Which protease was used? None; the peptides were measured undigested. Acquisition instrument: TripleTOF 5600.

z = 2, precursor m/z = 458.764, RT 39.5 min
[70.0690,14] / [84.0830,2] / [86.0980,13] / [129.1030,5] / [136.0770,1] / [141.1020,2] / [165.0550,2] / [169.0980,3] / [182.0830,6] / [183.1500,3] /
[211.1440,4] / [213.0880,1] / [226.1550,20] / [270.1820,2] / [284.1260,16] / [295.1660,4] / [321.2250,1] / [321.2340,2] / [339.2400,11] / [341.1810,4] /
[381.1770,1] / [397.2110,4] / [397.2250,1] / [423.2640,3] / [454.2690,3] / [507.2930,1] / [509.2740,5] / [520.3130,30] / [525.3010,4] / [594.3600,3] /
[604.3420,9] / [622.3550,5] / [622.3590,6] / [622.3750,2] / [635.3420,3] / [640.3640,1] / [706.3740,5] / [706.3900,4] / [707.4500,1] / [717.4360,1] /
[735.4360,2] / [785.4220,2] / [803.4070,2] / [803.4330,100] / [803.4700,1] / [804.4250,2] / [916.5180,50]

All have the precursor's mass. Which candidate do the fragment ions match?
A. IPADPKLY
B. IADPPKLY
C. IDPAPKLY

A, i.e. IPADPKLY.

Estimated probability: 99%
Ions assigned: y(1) at 182.0830; y(2) at 295.1660; y(3) at 423.2640; y(4) at 520.3130; y(5) at 635.3420; y(6) at 706.3740; y(7) at 803.4330; b(2) at 211.1440; b(4) at 397.2110; b(6) at 622.3550; b(7) at 735.4360; y(7)-H2O at 785.4220; b(6)-H2O at 604.3420; b(7)-H2O at 717.4360; a(2) at 183.1500; a(6) at 594.3600; a(7) at 707.4500; prec at 916.5180; PA-CO internal at 141.1020; PA internal at 169.0980; DP internal at 213.0880; PK internal at 226.1550; PAD internal at 284.1260; PKL internal at 339.2400; DPK internal at 341.1810; PADP internal at 381.1770; DPKL internal at 454.2690; PADPK internal at 509.2740; PADPKL internal at 622.3590; imm. L/I at 86.0980; imm. Y at 136.0770